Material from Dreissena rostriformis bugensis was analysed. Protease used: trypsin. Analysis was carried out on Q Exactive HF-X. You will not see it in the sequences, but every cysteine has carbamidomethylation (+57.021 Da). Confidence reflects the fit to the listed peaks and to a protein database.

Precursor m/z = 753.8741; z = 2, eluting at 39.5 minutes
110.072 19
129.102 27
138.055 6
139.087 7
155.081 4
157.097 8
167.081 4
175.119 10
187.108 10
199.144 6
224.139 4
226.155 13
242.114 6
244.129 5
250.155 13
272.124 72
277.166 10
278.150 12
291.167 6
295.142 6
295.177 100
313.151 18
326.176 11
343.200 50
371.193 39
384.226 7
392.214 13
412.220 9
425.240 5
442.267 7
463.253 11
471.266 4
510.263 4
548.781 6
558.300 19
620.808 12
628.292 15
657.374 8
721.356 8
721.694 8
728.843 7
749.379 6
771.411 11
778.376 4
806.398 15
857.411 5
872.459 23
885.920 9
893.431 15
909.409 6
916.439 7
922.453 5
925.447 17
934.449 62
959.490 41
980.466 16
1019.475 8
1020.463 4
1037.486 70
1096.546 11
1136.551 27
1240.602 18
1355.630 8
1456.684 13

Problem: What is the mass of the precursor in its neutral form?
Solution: With 1.00728 as the proton mass, (m/z − 1.00728) × 2 = 1505.734 Da.

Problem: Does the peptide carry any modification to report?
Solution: No modifications to list.

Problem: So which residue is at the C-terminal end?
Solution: Lysine, K.

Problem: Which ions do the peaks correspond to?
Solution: y3 291.167, y4 392.214, y5 463.253, y8 749.379, y9 806.398, y10 893.431, y11 980.466, y12 1037.486, y13 1136.551, b2 157.097, b3 272.124, b4 371.193, b11 916.439, y2-NH3 187.108, y12-H2O 1019.475, y12-NH3 1020.463, b2-H2O 139.087, a2 129.102, a3 244.129, a4 343.200

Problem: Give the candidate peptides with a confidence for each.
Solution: VGDVVGSSGGTQATSGK
Confidence: secure, 99%